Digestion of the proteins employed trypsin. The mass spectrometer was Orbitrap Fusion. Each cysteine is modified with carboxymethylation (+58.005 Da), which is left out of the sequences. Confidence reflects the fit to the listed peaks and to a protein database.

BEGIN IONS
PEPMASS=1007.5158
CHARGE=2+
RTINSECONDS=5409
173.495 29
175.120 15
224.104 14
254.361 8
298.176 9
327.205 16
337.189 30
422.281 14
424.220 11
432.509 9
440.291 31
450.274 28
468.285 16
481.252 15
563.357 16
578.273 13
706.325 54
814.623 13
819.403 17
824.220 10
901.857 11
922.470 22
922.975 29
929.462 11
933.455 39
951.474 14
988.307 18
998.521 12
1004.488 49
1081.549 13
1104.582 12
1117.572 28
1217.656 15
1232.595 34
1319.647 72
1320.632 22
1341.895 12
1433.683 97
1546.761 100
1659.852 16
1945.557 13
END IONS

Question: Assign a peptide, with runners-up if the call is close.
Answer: IGPSILNSDLANLGAECLR, probability 99%

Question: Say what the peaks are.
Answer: 175.12 [y1] | 298.18 [internal PSI] | 337.19 [b4-H2O] | 440.29 [a5] | 450.27 [b5-H2O] | 468.29 [b5] | 563.36 [b6-H2O] | 578.27 [y4] | 706.33 [y6] | 819.40 [y7] | 922.47 [y17++] | 922.98 [y17++ isotope] | 933.46 [y8] | 998.52 [prec-H2O++] | 1004.49 [y9] | 1117.57 [y10] | 1232.60 [y11] | 1319.65 [y12] | 1433.68 [y13] | 1546.76 [y14] | 1659.85 [y15]

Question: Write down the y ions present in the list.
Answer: y1, y4, y6, y7, y8, y9, y10, y11, y12, y13, y14, y15 and y17.